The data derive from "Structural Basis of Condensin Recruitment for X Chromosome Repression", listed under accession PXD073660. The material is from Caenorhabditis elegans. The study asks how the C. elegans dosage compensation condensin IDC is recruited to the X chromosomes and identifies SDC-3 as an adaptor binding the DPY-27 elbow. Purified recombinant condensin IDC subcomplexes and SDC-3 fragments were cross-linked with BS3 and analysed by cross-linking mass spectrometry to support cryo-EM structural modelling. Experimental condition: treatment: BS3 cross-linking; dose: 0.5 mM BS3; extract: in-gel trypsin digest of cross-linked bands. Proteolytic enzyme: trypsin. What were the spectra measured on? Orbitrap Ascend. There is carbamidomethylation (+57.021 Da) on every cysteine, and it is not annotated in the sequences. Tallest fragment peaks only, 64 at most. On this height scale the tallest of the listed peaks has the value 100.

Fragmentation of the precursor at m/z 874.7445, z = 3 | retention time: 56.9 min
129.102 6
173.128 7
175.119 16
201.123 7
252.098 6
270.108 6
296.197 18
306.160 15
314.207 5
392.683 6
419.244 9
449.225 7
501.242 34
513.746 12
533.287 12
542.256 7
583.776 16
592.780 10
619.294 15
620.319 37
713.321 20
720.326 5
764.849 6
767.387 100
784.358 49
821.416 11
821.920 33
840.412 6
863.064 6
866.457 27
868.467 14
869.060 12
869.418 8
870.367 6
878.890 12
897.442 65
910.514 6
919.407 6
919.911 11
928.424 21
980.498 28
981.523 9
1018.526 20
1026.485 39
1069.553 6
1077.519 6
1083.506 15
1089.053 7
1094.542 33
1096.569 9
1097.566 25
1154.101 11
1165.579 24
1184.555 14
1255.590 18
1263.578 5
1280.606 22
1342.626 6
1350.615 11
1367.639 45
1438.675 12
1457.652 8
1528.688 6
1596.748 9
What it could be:
- RTQDPDAIEGTASDANNVFSNLMR: 99%
Modifications: none | Chemical formula: C107H172N34O41S | Monoisotopic mass: 2621.2140 Da | Precursor mass error: -0.9 ppm | Backbone bonds with an ion: 19 of 23 | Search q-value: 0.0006 | Measured neutral mass: 2621.212 Da
Labelled peaks:
175.12	y1
306.16	y2
419.24	y3
533.29	y4
620.32	y5
767.39	y6
866.46	y7
980.50	y8
1094.54	y9
1165.58	y10
1280.61	y11
1367.64	y12
1438.68	y13
1596.75	y15
501.24	b4
713.32	b6
784.36	b7
392.68	b7++
897.44	b8
449.23	b8++
1026.49	b9
513.75	b9++
1083.51	b10
542.26	b10++
1184.56	b11
592.78	b11++
1255.59	b12
1342.63	b13
1457.65	b14
1528.69	b15
764.85	b15++
878.89	b17++
928.42	b18++
1077.52	y9-NH3
1263.58	y11-NH3
1350.62	y12-NH3
583.78	b11-H2O++
619.29	b12-H2O++
720.33	b14-H2O++
919.91	b18-NH3++